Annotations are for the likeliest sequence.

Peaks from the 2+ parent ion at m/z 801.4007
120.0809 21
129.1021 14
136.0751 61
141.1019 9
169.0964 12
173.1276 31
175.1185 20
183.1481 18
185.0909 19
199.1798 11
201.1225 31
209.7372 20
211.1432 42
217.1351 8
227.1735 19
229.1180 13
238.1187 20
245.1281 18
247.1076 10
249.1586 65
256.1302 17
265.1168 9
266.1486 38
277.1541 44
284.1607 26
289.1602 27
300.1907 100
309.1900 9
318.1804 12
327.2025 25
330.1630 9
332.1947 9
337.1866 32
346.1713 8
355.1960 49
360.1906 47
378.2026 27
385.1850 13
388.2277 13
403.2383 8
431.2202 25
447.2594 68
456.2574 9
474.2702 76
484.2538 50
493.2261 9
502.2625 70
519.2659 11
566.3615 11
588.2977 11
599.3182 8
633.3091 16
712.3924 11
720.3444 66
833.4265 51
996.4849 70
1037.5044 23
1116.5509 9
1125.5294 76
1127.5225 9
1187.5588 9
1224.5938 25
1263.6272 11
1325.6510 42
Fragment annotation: no ion series assigned
Sequences that fit: unassigned
Observed mass: 1600.787 Da

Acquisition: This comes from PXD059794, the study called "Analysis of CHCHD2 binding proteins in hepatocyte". Sample organism: Mus musculus. Recorded for this sample: material: primary hepatocytes; genotype: overexpression of human CHCHD2 (adenovirus); extract: co-immunoprecipitation eluate. Proteins were subjected to digestion with trypsin. Acquisition instrument: Q Exactive HF.